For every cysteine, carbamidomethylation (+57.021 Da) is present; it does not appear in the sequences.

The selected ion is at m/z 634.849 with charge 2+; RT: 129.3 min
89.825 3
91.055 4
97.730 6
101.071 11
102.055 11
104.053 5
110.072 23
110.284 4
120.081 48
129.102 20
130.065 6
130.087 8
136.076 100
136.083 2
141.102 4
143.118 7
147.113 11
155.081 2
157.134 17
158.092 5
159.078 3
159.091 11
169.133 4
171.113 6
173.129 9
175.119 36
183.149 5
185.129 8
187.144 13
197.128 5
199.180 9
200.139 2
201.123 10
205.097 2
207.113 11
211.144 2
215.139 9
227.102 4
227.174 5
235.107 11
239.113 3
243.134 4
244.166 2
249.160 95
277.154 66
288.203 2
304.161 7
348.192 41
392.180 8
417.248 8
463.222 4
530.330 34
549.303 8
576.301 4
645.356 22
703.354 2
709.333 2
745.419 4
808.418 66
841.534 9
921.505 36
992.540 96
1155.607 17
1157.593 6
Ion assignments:
175.119 → y1
304.161 → y2
417.248 → y3
530.330 → y4
645.356 → y5
808.418 → y6
921.505 → y7
992.540 → y8
1155.607 → y9
277.154 → b2
348.192 → b3
158.092 → y1-NH3
249.160 → a2
157.134 → int(AI-CO)
185.129 → int(AI)
199.180 → int(LI-CO)
207.113 → int(YA-CO)
215.139 → int(IE-CO)
227.174 → int(LI)
235.107 → int(YA)
243.134 → int(IE)
392.180 → int(IYD)
463.222 → int(AIYD)
102.055 → imm E
136.076 → imm Y
Proposed peptides:
1. IYAIYDLIER: near certain, 99%
Molecular formula: C60H93N13O17 | Calculated mass: 1267.6812 Da | Explained intensity: 72% | Bond coverage: 9 of 9 | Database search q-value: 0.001 | Protein match: Arf-GAP with GTPase, ANK repeat and PH domain-containing protein 3 (Agap3, Q8VHH5) | Termini: one end was not made by the enzyme | Order not shown by the fragments: none

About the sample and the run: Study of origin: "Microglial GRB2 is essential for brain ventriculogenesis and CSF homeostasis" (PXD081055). organism=Mus musculus. Sample details: material: whole brain; genotype: wild type (Grb2 fl/fl control). The peptides come from proteins digested with trypsin. The fragmentation method was HCD, and the measurements were made on Q Exactive Plus.